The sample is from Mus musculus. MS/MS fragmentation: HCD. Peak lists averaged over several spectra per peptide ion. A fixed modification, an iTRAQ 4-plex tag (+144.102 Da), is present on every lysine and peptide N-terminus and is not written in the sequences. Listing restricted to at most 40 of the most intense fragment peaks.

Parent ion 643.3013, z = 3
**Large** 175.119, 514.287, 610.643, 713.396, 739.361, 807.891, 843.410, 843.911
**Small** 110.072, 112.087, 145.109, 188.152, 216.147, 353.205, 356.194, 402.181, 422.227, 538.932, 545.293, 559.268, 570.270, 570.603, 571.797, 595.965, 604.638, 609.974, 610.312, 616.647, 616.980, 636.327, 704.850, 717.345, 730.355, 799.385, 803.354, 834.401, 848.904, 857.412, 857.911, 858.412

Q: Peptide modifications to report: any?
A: Yes - phosphorylation on S3.

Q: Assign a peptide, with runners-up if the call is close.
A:
  AHS[+79.9663]HEDASRPAATPTR - near certain, 99%

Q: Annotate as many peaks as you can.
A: 175.119 (y1), 713.396 (y7), 514.287 (y10^2+), 571.797 (y11^2+), 636.327 (y12^2+), 704.850 (y13^2+), 216.147 (b1), 353.205 (b2), 356.194 (y3-NH3), 739.361 (y14-H3PO4^2+), 807.891 (y15-H3PO4^2+), 422.227 (b3-H3PO4), 803.354 (b6-H3PO4), 402.181 (b6-H3PO4^2+), 188.152 (a1), 610.643 (prec-H3PO4^3+), 110.072 (imm H), 112.087 (imm R-NH3), 145.109 (cleaved tag)